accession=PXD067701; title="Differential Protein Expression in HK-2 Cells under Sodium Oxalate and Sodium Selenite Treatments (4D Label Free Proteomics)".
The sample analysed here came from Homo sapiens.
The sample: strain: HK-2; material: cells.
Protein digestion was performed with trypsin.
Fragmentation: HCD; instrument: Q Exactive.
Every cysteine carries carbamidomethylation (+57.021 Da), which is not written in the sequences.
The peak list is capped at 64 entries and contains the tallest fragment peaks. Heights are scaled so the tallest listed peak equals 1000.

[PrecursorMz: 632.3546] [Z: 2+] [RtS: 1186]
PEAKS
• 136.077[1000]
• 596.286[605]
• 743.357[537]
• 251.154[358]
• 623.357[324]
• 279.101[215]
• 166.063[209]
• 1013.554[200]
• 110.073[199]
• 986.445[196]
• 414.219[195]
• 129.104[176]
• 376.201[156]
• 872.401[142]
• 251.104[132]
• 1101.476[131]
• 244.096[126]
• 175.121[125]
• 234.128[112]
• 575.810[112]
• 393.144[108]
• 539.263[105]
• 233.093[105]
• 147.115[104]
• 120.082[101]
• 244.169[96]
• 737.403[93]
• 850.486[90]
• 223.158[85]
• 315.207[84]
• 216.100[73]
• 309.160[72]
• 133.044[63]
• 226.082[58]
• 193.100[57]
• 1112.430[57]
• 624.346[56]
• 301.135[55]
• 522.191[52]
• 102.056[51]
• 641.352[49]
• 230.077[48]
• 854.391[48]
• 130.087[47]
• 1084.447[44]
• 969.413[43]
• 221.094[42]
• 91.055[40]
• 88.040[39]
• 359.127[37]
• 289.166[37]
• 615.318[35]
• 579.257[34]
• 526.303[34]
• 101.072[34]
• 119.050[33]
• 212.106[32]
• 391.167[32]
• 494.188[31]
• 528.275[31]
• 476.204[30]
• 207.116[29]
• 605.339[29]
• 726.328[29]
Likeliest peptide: IHYINPPNPAK (99%)
PTMs: none
Error: +13.8 ppm
Matched intensity: 42%
Cleavages seen: 8 of 10
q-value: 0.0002
Protein: mRNA export factor RAE1 (RAE1, P78406)
Position in protein: 242-252
Protein's organism: Homo sapiens
Peptide ends: one end was not made by the enzyme
Order taken from the database: P7-N8, P9-A10
Marked peaks: 147.12 y1, 315.21 y3, 526.30 y5, 623.36 y6, 737.40 y7, 850.49 y8, 1013.55 y9, 575.81 y10(2+), 251.15 b2, 414.22 b3, 641.35 b5, 129.10 y1-H2O, 130.09 y1-NH3, 223.16 a2, 309.16 internal NPP, 110.07 H immonium, 136.08 Y immonium